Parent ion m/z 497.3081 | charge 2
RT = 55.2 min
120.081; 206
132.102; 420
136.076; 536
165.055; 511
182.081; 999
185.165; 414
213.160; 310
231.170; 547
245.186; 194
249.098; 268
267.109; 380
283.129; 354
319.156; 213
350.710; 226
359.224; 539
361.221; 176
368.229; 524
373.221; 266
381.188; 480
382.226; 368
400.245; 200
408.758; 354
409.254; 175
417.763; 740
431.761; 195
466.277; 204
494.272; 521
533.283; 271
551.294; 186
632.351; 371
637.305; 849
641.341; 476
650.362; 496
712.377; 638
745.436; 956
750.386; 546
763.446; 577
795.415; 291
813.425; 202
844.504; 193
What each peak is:
- y1, 132.10
- y2, 231.17
- b2, 267.11
- b5, 551.29
- b6, 650.36
- b7, 763.45
- b7++, 382.23
- b8++, 431.76
- y2-H2O, 213.16
- b2-H2O, 249.10
- b5-H2O, 533.28
- b6-H2O, 632.35
- b7-H2O, 745.44
- b7-H2O++, 373.22
- b8-H2O, 844.50
Candidate peptides:
- EHGKVVLVL | confident, 99%
Calculated monoisotopic mass: 992.6019 Da | Mass error: -0.2 ppm | Intensity explained: 35% | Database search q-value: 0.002 | Stretches of unproven order: E1-H2, G3-V5
Probably co-isolated: ATAHIFATY (2+, m/z 497.75): y1 182.08, y2 283.13, b4 381.19, b5 494.27, b6 641.34, b7 712.38, b8 813.43

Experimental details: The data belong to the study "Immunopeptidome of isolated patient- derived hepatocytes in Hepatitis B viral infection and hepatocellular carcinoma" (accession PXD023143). Species of origin: Homo sapiens. Sample details: extract: HLA-I bound peptides (immunoprecipitation). Digestion protocol: none (no protease). Measured on Orbitrap Fusion Lumos (HCD).